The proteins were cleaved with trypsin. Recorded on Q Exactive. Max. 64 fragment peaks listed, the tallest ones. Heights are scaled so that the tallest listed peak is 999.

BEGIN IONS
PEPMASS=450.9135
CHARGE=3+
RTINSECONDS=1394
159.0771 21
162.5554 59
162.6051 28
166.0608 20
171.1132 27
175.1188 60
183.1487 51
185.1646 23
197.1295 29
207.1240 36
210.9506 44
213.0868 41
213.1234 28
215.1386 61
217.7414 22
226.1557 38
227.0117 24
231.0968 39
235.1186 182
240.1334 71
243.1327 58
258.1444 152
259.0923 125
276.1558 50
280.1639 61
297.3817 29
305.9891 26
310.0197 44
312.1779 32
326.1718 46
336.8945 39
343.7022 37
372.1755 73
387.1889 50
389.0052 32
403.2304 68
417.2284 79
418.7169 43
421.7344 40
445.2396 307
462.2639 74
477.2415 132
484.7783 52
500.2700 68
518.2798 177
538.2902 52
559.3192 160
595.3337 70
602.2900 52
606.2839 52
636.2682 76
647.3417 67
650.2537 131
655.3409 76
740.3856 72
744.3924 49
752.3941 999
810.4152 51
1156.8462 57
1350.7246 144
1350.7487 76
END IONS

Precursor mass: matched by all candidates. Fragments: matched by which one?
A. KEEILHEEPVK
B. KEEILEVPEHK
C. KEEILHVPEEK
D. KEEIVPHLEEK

KEEIVPHLEEK, labeled D.

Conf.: 99%
Fragment assignments:
* 276.1558 = y2
* 518.2798 = y4
* 655.3409 = y5
* 752.3941 = y6
* 258.1444 = b2
* 387.1889 = b3
* 500.2700 = b4
* 417.2284 = b7++
* 538.2902 = b9++
* 240.1334 = b2-H2O
* 445.2396 = p-NH3+++
* 1350.7246 = p
* 197.1295 = internal VP
* 207.1240 = internal PH-CO
* 215.1386 = internal EI-CO
* 231.0968 = internal EE-CO
* 235.1186 = internal PH
* 243.1327 = internal EI
* 259.0923 = internal EE
* 372.1755 = internal EEI
* 477.2415 = internal PHLE
* 606.2839 = internal PHLEE